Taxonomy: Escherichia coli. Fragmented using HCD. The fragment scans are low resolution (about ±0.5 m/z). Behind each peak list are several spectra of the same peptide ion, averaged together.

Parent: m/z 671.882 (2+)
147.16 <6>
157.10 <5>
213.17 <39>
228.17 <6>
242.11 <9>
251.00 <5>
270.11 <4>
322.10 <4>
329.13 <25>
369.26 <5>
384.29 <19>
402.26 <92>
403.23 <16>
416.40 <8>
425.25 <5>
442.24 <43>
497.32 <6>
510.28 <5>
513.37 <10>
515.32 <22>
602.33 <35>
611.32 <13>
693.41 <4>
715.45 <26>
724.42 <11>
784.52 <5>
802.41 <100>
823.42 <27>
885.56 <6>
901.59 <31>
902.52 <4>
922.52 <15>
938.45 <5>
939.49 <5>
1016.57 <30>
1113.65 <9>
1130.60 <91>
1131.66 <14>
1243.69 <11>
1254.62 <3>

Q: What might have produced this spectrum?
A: {"VLNDVSLSLPTGK": "99%"}

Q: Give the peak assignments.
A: [(147.16, "y1"), (402.26, "y4"), (515.32, "y5"), (602.33, "y6"), (715.45, "y7"), (802.41, "y8"), (901.59, "y9"), (1016.57, "y10"), (1130.60, "y11"), (1243.69, "y12"), (213.17, "b2"), (442.24, "b4"), (384.29, "y4-H2O"), (497.32, "y5-H2O"), (784.52, "y8-H2O"), (1113.65, "y11-NH3"), (425.25, "b4-NH3"), (611.32, "b6-NH3"), (724.42, "b7-NH3"), (513.37, "a5"), (403.23, "y4 isotope"), (902.52, "y9 isotope"), (1131.66, "y11 isotope")]

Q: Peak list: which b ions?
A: b2 and b4.

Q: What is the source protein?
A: Fe(3+) dicitrate transport ATP-binding protein FecE (fecE, P15031), residues 17 to 29.

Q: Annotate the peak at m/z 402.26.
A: m/z 402.26 is labelled y4, which refers to the last 4 residues (PTGK), charge 1+.

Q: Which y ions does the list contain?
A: y1, y4, y5, y6, y7, y8, y9, y10, y11 and y12.